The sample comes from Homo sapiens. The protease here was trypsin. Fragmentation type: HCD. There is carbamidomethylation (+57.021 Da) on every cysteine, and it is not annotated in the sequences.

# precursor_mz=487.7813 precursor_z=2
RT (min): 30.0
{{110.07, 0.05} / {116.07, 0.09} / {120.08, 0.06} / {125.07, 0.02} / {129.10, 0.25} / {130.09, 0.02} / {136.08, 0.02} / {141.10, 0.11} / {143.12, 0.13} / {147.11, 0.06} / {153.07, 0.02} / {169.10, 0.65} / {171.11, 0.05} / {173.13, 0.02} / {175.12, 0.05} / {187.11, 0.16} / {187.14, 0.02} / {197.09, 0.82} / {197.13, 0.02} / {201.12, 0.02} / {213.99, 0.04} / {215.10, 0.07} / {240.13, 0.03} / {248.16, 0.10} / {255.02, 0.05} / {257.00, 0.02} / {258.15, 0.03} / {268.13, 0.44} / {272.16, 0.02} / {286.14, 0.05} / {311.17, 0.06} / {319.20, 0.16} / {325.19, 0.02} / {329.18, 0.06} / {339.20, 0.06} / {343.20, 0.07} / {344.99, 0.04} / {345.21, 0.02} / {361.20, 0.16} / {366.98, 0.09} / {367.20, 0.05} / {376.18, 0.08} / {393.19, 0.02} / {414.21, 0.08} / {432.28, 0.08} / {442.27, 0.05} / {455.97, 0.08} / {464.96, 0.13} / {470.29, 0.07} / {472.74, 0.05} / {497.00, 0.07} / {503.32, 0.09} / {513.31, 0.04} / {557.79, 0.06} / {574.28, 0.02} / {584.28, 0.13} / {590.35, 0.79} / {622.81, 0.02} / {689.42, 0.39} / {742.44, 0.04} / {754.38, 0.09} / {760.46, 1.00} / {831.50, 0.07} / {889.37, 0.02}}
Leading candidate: [+42.0106]-TAAVSAIATK
Probability: 0.99
Modifications: acetylation on the N-terminus | Precursor error: +3.7 ppm | Bond coverage: 9 of 9 | Protein: Ketimine reductase mu-crystallin (CRYM, Q14894) | Taxon: Homo sapiens | Order not shown by the fragments: none
Assignments: 147.11 = y1, 248.16 = y2, 319.20 = y3, 432.28 = y4, 503.32 = y5, 590.35 = y6, 689.42 = y7, 345.21 = y7^2, 760.46 = y8, 831.50 = y9, 215.10 = b2, 286.14 = b3, 129.10 = y1-H2O, 130.09 = y1-NH3, 742.44 = y8-H2O, 197.09 = b2-H2O, 268.13 = b3-H2O, 367.20 = b4-H2O, 116.07 = a1, 187.11 = a2, 258.15 = a3, 143.12 = internal AV-CO, 171.11 = internal AV, 272.16 = internal SAI, 329.18 = internal AAVS, 343.20 = internal SAIA